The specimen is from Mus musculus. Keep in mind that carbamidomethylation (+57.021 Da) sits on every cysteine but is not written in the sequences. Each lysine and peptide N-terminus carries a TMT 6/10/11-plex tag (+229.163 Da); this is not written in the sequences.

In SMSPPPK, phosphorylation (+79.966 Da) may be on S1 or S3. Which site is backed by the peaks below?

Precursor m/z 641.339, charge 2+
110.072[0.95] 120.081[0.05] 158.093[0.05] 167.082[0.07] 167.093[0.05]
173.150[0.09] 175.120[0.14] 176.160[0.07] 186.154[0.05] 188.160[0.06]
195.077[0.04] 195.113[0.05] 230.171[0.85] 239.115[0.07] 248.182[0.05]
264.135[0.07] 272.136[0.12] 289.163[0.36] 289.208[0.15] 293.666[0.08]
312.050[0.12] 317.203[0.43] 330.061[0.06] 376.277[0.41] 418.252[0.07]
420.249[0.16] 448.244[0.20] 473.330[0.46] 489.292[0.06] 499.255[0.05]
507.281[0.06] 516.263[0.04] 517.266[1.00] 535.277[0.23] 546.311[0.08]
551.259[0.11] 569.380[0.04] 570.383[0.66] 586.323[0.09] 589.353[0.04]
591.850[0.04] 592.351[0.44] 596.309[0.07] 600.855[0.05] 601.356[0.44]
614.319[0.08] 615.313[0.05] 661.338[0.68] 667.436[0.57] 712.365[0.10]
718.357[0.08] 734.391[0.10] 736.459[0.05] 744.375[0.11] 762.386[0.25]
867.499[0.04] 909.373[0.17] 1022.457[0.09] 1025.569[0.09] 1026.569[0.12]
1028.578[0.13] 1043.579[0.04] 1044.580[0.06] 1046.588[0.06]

Ion(s) b1 at 317.203 and b2 at 448.244: match for S3, no match for S1. The modification resides on S3; written in full, SMS(ph)PPPK.

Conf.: 99%
Ions assigned: 376.28 = y1 | 473.33 = y2 | 570.38 = y3 | 667.44 = y4 | 317.20 = b1 | 448.24 = b2 | 736.46 = y5-98 | 867.50 = y6-98 | 517.27 = b3-98 | 614.32 = b4-98 | 289.21 = a1 | 420.25 = a2 | 592.35 = prec-98^2 | 230.17 = cleaved tag | 615.31 = b4-98 isotope